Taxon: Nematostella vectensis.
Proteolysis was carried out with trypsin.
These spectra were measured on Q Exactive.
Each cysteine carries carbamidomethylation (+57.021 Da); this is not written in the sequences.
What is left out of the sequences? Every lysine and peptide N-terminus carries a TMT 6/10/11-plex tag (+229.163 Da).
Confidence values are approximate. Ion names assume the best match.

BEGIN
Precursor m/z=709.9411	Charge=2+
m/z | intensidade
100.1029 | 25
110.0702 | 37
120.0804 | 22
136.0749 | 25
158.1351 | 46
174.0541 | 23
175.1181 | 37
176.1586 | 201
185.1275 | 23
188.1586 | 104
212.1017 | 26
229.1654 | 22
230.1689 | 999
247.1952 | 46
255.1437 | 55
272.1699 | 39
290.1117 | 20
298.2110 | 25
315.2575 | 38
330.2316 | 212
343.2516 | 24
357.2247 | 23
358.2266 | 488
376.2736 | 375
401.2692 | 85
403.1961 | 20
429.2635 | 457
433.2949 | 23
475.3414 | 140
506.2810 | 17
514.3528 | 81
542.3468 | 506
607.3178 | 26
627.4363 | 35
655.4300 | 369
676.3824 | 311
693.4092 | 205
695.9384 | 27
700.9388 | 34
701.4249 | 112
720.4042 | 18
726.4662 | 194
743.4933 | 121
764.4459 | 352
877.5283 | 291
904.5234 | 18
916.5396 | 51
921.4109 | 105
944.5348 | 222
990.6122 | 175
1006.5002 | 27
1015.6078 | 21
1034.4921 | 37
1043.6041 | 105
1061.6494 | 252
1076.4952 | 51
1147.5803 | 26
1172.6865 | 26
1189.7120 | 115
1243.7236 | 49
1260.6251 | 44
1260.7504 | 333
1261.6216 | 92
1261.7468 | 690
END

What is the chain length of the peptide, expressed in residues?
8 amino acid residues.

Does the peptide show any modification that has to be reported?
Yes - dioxidation on W6.

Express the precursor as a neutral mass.
The m/z less the proton mass (1.00728), all multiplied by 2, is 1417.868 Da.

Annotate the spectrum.
- y1+, 376.2736
- y2+, 475.3414
- y3+, 693.4092
- y4+, 764.4459
- y5+, 877.5283
- y6+, 990.6122
- y7+, 1061.6494
- b1+, 358.2266
- b2+, 429.2635
- b3+, 542.3468
- b4+, 655.4300
- b5+, 726.4662
- b6+, 944.5348
- b7+, 1043.6041
- y3-NH3+, 676.3824
- a1+, 330.2316
- a2+, 401.2692
- a3+, 514.3528
- a4+, 627.4363
- a6+, 916.5396
- a7+, 1015.6078
- prec-H2O++, 700.9388
- prec-NH3++, 701.4249
- AL internal, 185.1275
- AW(+31.99) internal, 290.1117
- ALL internal, 298.2110
- LAW(+31.99) internal, 403.1961
- tag ion, 230.1689

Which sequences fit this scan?
QALLAW(+31.99)VK
Certainty: good, 90%
Alternatives: -